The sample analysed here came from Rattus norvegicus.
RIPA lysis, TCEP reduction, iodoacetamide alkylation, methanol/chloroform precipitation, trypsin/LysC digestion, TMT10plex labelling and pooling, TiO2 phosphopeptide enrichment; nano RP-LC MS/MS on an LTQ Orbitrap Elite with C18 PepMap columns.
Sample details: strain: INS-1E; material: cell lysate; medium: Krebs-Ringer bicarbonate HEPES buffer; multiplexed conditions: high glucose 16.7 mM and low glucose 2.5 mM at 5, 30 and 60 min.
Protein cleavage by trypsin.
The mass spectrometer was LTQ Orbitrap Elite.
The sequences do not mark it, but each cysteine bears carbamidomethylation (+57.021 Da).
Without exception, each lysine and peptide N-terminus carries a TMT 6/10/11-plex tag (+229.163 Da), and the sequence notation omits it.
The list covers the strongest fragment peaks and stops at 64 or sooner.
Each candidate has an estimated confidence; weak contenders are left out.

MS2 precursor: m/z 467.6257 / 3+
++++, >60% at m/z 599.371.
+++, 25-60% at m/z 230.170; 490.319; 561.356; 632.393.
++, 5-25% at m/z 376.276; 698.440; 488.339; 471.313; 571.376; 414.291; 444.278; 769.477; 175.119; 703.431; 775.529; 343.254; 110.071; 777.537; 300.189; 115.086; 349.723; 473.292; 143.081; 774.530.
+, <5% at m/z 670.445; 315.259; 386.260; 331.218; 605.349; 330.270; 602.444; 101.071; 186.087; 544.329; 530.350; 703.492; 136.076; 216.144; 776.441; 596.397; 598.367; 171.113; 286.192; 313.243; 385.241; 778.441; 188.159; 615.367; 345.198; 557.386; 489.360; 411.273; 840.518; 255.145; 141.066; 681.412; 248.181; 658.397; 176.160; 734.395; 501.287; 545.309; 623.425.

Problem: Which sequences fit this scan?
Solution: IAGQVAAANK - 0.99

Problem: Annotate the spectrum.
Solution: 376.276 is y_1+, 490.319 is y_2+, 561.356 is y_3+, 632.393 is y_4+, 703.431 is y_5+, 343.254 is b_1+, 414.291 is b_2+, 471.313 is b_3+, 599.371 is b_4+, 698.440 is b_5+, 769.477 is b_6+, 840.518 is b_7+, 473.292 is y_2-NH3+, 544.329 is y_3-NH3+, 615.367 is y_4-NH3+, 681.412 is b_5-NH3+, 315.259 is a_1+, 571.376 is a_4+, 670.445 is a_5+, 115.086 is internal AA-CO, 143.081 is internal AA, 171.113 is internal VA, 186.087 is internal GQ, 101.071 is Imm-Q, 230.170 is cleaved tag